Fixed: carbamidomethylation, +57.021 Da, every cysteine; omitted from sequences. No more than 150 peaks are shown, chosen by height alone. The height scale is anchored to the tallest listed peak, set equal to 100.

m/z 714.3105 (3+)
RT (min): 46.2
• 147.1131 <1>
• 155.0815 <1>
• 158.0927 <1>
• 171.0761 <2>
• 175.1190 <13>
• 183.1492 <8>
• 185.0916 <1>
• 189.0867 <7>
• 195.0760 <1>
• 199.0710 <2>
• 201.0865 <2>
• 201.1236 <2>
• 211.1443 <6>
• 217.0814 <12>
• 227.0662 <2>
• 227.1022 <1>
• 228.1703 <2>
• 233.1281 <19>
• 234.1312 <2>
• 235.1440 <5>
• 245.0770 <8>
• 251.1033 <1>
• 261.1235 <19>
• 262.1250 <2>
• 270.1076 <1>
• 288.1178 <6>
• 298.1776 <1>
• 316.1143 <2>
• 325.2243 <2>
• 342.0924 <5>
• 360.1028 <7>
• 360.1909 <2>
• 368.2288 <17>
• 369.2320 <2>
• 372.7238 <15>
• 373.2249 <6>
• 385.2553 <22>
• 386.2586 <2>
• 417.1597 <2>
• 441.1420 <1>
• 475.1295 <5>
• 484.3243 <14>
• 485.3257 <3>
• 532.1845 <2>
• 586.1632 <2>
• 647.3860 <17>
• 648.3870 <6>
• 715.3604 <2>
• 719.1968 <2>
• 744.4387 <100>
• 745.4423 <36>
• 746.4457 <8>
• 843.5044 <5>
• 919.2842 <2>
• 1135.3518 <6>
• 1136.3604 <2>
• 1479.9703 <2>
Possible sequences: {"SEAEDEDDEDYVPYVPLR": 0.99}
Mods: none | Theoretical neutral mass: 2139.9120 Da | Mass error: -1.1 ppm | Bond coverage: 11 of 17 | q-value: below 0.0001 | Organism: Homo sapiens
Marked peaks:
m/z 175.1190: y1
m/z 385.2553: y3
m/z 484.3243: y4
m/z 647.3860: y5
m/z 744.4387: y6
m/z 372.7238: y6++
m/z 843.5044: y7
m/z 217.0814: b2
m/z 288.1178: b3
m/z 417.1597: b4
m/z 532.1845: b5
m/z 1135.3518: b10
m/z 158.0927: y1-NH3
m/z 368.2288: y3-NH3
m/z 199.0710: b2-H2O
m/z 270.1076: b3-H2O
m/z 189.0867: a2
m/z 183.1492: int(PL-CO)
m/z 201.0865: int(EA)
m/z 211.1443: int(PL)
m/z 227.0662: int(ED-H2O)
m/z 233.1281: int(PY-CO)
m/z 245.0770: int(ED)
m/z 261.1235: int(PY)
m/z 316.1143: int(AED)
m/z 342.0924: int(DED-H2O)
m/z 360.1028: int(DED)
m/z 360.1909: int(YVP)
m/z 475.1295: int(DEDD)
m/z 234.1312: int(PY-CO) M+1
m/z 262.1250: int(PY) M+1
m/z 369.2320: y3-NH3 M+1
m/z 373.2249: y6++ M+1
m/z 386.2586: y3 M+1
m/z 485.3257: y4 M+1
m/z 648.3870: y5 M+1
m/z 745.4423: y6 M+1
m/z 746.4457: y6 M+2
m/z 1136.3604: b10 M+1

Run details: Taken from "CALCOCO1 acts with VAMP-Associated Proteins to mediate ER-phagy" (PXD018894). The biological source of the sample is Homo sapiens. Sample details: strain: Flp-In T-REx HEK293; material: cell lysate; genotype: stable expression of EGFP-CALCOCO1; treatment: bait: EGFP-CALCOCO1; extract: GFP immunoprecipitate. The digestion used trypsin. Instrument = Q Exactive; fragmentation = HCD.